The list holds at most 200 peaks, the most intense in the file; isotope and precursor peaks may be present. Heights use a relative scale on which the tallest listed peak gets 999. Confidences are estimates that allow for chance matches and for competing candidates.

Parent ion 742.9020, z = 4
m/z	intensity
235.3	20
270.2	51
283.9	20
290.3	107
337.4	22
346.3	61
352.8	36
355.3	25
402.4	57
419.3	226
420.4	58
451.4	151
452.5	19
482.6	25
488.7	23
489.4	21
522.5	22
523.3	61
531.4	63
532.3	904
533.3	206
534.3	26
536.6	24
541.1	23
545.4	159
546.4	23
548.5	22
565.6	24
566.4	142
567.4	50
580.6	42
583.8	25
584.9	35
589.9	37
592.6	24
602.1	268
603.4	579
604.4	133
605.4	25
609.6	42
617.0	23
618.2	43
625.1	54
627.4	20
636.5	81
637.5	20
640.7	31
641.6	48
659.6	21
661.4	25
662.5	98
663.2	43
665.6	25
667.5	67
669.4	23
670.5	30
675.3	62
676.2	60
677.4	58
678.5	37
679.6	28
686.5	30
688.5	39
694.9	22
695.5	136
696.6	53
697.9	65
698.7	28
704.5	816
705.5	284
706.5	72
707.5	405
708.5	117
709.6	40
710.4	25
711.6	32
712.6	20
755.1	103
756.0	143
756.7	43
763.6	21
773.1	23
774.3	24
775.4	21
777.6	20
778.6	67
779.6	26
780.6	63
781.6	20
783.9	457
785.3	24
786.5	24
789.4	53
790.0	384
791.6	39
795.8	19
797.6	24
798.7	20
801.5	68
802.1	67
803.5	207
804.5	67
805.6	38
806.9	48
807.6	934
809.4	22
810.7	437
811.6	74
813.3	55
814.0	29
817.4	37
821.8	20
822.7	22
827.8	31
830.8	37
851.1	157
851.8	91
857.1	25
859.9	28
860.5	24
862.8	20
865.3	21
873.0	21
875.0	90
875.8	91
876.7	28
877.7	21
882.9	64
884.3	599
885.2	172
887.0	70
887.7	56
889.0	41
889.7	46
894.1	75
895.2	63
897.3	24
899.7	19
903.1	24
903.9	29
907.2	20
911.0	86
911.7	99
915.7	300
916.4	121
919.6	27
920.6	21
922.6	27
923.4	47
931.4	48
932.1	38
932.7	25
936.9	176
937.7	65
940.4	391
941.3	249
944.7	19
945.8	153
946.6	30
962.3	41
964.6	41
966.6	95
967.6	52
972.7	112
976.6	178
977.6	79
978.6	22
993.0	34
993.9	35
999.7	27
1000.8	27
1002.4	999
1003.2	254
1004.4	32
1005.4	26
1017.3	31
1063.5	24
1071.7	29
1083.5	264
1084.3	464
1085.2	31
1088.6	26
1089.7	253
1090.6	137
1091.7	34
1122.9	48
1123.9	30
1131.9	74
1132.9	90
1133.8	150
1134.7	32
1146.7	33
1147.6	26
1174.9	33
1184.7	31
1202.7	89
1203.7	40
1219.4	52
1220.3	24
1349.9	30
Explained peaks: 290.3: y2, 419.3: y3, 532.3: y4, 603.4: y5, 704.5: y6, 803.5: y7, 966.6: y8, 810.7: y14²⁺, 884.3: y15²⁺, 940.4: y16²⁺, 755.1: y20³⁺, 523.3: b1, 636.5: b2, 707.5: b3, 919.6: b5, 976.6: b6, 1089.7: b7, 545.4: b7²⁺, 1202.7: b8, 602.1: b8²⁺, 1349.9: b9, 945.8: b14²⁺, 1002.4: b15²⁺, 695.5: y12-H2O²⁺, 1083.5: b16²⁺ or y19²⁺, 420.4: y3+i, 533.3: y4+i, 604.4: y5+i, 637.5: b2+i, 705.5: y6+i, 708.5: b3+i, 967.6: y8+i, 977.6: b6+i, 1090.6: b7+i, 1203.7: b8+i
Ranking:
1) (itraq8)-W(diox)LAPDGLIFPDRATLYVTAIEDR, probability 85%
Formula: C129[13C]7H210N33[15N]O40
Calculated monoisotopic mass: 2967.5649 Da
Mass error: +4.7 ppm
Bonds covered: 16 of 22
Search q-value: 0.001

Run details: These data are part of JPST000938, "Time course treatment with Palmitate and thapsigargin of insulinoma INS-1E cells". The sample material stems from Rattus rattus. Recorded for this sample: material: INS-1E insulinoma cells; strain: INS-1E. Protein cleavage by trypsin. MS/MS on LTQ Orbitrap Velos, fragmentation by CID. Fragment tolerance: 0.5 m/z.